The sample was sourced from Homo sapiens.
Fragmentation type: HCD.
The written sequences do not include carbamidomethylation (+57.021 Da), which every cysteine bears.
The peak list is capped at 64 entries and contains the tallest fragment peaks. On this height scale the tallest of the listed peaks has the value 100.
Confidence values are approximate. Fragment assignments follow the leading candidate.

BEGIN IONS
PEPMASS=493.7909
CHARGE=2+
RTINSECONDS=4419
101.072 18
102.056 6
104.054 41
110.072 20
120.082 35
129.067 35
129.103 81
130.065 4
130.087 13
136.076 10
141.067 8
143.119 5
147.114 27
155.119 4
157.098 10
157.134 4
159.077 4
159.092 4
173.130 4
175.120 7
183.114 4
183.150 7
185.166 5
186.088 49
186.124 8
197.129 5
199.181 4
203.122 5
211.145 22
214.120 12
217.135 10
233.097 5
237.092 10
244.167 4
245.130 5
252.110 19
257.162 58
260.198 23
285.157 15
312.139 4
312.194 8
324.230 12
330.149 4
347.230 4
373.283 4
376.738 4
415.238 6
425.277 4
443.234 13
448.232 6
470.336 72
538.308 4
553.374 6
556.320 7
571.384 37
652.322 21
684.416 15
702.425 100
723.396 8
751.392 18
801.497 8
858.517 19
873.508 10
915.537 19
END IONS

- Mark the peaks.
  y1 +K 147.114
y2 +I 260.198
y3 +L 373.283
y4 +P 470.336
y5 +T 571.384
y6 +M 702.425
y7 +V 801.497
y8 +G 858.517
y9 +G 915.537
b2 +AG 129.067
b3 +G 186.088
b4 +V 285.157
y1-H2O 129.103
y1-NH3 130.087
y5-H2O 553.374
y6-H2O 684.416
a2 101.072
a4 257.162
internal GV 157.098
internal PL-CO 183.150
internal PL 211.145
internal GGV 214.120
internal MT 233.097
internal MTP-H2O 312.139
internal TPL 312.194
internal PLI 324.230
internal MTP 330.149
internal TPLI 425.277
internal MTPL 443.234
imm. M 104.054

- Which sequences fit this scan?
  AGGVMTPLIK (secure)